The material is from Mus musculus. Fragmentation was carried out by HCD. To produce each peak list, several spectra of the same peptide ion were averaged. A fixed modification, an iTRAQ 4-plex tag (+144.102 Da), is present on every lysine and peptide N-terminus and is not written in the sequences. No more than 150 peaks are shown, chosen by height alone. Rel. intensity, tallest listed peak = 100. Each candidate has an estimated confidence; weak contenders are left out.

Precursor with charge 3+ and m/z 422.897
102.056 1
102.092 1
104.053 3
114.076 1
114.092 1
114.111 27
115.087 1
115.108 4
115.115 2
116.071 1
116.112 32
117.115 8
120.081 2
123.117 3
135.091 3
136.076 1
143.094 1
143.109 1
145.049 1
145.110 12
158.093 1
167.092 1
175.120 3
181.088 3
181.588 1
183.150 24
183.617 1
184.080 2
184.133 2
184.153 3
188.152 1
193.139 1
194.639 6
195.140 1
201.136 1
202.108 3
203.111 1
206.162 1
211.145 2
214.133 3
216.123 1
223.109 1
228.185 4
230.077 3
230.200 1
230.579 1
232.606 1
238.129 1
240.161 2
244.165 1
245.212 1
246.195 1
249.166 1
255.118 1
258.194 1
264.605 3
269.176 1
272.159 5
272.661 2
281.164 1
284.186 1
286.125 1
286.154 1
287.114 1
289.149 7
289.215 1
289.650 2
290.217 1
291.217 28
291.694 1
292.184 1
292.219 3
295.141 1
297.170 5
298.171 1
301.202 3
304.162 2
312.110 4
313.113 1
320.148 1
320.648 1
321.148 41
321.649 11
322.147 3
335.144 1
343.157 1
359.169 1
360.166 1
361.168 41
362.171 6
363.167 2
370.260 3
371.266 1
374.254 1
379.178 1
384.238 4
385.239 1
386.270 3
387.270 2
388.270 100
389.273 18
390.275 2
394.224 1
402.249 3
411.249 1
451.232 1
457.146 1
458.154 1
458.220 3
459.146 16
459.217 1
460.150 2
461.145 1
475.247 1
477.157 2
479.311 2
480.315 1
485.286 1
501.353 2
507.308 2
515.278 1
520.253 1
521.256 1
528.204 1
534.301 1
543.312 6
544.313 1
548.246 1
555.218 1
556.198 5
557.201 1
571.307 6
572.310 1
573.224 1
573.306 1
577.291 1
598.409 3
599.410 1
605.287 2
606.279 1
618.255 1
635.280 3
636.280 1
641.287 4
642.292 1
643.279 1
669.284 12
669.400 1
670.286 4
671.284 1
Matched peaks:
- 388.270: y2+
- 361.168: b2-H3PO4+
- 116.112: tag reporter
- 291.217: y1+
- 114.111: tag reporter
- 183.150: internal PI-CO
- 389.273: y2+ isotope
- 459.146: b2+
- 669.284: b4+
- 145.110: tag ion
- 117.115: tag reporter
- 571.307: b4-H3PO4+
- 362.171: b2-H3PO4+ isotope
- 194.639: y2++
- 556.198: b3+
- 312.110: b1+
- 115.108: tag reporter
- 670.286: b4+ isotope
- 641.287: a4+
- 370.260: y2-H2O+
- 292.219: y1+ isotope
- 598.409: y4+
- 458.220: b3-H3PO4+
- 104.053: M immonium
- 460.150: b2+ isotope
- 211.145: internal PI
- 390.275: y2+ 2nd isotope
- 115.115: tag reporter
- 501.353: y3+
- 605.287: b4-CH4SO+
- 572.310: b4-H3PO4+ isotope
- 599.410: y4+ isotope
- 642.292: a4+ isotope
- 195.140: y2++ isotope
- 371.266: y2-H2O+ isotope
- 459.217: b3-H3PO4+ isotope
- 671.284: b4+ 2nd isotope
- 557.201: b3+ isotope
- 573.306: b4-H3PO4+ 2nd isotope
- 313.113: b1+ isotope
- 528.204: a3+
- 606.279: b4-CH4SO+ isotope
Best match: S[+79.9663]M[+15.9949]PIPIPK
Conf.: very strong, 99%
Lower-ranked matches: n/a
Modifications: phosphorylation on S1 and oxidation on M2
Chemical formula: C49[13C]6H96N11[15N]2O16PS
Share of listed intensity explained: 67%
Bond coverage: 7 of 7
Protein: Specifically androgen-regulated gene protein (Sarg, Q8BI29)
Protein's organism: Mus musculus